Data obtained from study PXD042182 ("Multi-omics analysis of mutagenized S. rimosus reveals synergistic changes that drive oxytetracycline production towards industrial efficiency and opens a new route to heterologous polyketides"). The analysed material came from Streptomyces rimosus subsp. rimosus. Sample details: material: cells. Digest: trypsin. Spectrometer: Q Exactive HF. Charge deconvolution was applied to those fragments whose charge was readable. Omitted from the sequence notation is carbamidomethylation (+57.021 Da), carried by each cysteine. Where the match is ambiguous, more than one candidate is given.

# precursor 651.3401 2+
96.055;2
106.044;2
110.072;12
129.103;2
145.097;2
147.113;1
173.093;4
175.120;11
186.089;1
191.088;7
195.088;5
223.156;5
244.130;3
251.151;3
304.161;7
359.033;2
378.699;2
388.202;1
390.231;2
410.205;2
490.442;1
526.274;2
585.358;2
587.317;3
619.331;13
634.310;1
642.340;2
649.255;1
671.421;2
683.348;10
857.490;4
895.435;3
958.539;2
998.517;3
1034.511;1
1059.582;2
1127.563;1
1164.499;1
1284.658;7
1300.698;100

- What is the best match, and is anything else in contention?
  1. HIRPDHIEER - 99%

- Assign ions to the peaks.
  b(5) at 619.331, Imm-H at 110.072, y(1) at 175.120, y(5) at 683.348, y(2) at 304.161, a(2) at 223.156, y(7) at 895.435, b(2) at 251.151, b(8) at 998.517, precursor-18(2+) at 642.340, b(6)(2+) at 378.699, b(9) at 1127.563, y(8)-17 at 1034.511

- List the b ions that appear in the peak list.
  b2, b5, b6, b8 and b9.

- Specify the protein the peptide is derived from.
  Precorrin-2 C(20)-methyltransferase (cobI, A0ABY3Z424), residues 59 to 68.

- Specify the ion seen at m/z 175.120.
  Peak at m/z 175.120, assigned y(1): the last residue (R), charge 1+.